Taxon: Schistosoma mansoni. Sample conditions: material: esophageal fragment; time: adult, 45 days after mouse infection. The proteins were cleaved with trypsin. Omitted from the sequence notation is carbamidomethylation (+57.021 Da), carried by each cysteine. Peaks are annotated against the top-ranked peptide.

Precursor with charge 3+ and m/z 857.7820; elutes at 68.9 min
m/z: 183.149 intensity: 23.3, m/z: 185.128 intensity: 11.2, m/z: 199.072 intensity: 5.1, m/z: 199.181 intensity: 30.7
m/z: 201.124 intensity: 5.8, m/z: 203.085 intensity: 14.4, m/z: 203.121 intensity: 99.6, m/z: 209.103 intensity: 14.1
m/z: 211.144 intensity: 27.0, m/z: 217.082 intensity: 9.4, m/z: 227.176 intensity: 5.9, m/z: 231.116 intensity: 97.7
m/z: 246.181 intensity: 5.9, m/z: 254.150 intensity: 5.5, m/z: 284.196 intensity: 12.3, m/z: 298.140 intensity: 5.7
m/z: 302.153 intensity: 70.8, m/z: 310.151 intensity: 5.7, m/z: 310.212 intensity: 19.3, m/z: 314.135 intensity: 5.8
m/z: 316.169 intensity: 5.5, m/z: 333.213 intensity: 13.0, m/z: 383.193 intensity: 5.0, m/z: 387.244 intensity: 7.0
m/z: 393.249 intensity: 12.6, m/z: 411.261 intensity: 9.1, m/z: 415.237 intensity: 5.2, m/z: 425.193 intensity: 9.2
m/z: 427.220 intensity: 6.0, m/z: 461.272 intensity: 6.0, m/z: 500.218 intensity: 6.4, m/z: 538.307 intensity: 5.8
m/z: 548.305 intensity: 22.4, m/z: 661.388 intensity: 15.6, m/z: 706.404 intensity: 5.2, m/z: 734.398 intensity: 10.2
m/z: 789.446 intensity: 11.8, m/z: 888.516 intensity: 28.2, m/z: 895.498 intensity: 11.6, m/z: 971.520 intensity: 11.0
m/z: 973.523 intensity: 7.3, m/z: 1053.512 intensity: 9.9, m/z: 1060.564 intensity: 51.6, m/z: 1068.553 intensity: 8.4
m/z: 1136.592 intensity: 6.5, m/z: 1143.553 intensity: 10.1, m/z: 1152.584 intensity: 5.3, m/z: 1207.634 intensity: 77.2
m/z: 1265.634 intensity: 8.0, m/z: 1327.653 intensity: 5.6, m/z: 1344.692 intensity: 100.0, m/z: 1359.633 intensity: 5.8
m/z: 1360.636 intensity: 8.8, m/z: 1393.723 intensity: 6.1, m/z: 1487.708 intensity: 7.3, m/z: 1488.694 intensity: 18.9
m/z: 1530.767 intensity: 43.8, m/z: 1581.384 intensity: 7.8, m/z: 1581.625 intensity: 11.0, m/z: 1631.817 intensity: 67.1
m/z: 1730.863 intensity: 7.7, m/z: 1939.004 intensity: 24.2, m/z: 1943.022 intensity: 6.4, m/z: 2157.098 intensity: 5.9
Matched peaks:
y2 246.181
y3 333.213
y4 461.272
y5 548.305
y6 661.388
y7 789.446
y8 888.516
y10 1060.564
y11 1207.634
y12 1344.692
y13 1530.767
y14 1631.817
y19 2157.098
b2 231.116
b3 302.153
b4 415.237
y12-NH3 1327.653
a2 203.121
a4 387.244
PI-CO internal 183.149
AL internal 185.128
SE-H2O internal 199.072
LS internal 201.124
MA internal 203.085
PI internal 211.144
SE internal 217.082
PIV internal 310.212
SEP internal 314.135
MAL internal 316.169
PIVT internal 411.261
TWH internal 425.193
LSEP internal 427.220
PIVTWH internal 734.398
Proposed sequence: VMALSEPIVTWHFGDVQLSQSVK 0.99
Elemental formula: C117H183N29O34S
Calculated mass: 2570.3203 Da
Precursor mass error: +1.5 ppm
Matched intensity: 75%
Bonds covered: 15 of 22
Precursor neutral mass: 2570.324 Da
Order not shown by the fragments: V1-M2, S5-V9, G14-D15, V22-K23